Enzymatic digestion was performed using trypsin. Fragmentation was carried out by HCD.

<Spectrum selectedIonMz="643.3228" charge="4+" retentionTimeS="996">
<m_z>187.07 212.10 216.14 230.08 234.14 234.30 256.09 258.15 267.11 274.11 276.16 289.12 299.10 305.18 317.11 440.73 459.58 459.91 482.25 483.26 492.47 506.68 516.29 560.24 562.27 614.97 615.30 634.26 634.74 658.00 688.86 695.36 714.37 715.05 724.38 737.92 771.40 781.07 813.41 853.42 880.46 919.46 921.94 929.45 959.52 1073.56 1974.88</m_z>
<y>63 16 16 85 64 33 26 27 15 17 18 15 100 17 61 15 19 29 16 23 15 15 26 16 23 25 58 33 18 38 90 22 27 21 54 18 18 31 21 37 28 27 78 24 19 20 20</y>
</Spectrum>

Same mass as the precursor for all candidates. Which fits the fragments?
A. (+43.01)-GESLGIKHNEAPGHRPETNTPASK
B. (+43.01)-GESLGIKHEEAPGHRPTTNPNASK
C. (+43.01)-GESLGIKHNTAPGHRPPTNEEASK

B
Matching the b and y ions to the spectrum gives 10 for A, 17 for B and 10 for C.

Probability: 99%
Fragment ions: [(212.10, "internal NP"), (216.14, "y2-H2O"), (230.08, "b2"), (234.14, "y2"), (258.15, "internal SLG"), (267.11, "internal HE"), (289.12, "a3"), (299.10, "b3-H2O"), (305.18, "y3"), (317.11, "b3"), (459.58, "y13^3"), (483.26, "y14^3"), (516.29, "y5"), (562.27, "b10^2"), (614.97, "y17^3"), (688.86, "y13^2"), (695.36, "y19^3"), (714.37, "y20^3"), (724.38, "y14^2"), (781.07, "y22^3"), (853.42, "y16^2"), (921.94, "y17^2"), (929.45, "y9")]